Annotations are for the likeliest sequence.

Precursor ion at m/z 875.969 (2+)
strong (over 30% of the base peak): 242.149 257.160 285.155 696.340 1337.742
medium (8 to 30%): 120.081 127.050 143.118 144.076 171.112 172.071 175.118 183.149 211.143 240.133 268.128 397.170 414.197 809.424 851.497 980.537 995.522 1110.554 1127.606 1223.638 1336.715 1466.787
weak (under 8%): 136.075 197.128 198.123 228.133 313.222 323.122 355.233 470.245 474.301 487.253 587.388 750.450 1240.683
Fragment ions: y1 at 175.118, y4 at 474.301, y5 at 587.388, y6 at 750.450, y7 at 851.497, y8 at 980.537, y9 at 1127.606, y10 at 1240.683, y11 at 1337.742, y12 at 1466.787, b1 at 172.071, b2 at 285.155, b3 at 414.197, b2-NH3 at 268.128, b3-NH3 at 397.170, a1 at 144.076, a2 at 257.160, internal PL-CO at 183.149, internal PL at 211.143, internal EPLF at 487.253, imm(F) at 120.081, imm(Y) at 136.075
Leading candidate: (cam)-NLEPLFETYLSVLR
P(correct): 75%
Lower-ranked matches: something else, 25%
Measured neutral mass: 1749.923 Da

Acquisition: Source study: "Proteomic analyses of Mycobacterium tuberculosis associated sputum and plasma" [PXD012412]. Species listed for the study: Mycobacterium tuberculosis and Homo sapiens. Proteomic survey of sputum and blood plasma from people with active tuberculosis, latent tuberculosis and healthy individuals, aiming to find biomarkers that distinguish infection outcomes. Sample conditions: extract: FASP tryptic digest. Digestion of the proteins employed trypsin. MS/MS on Q Exactive, fragmentation by HCD.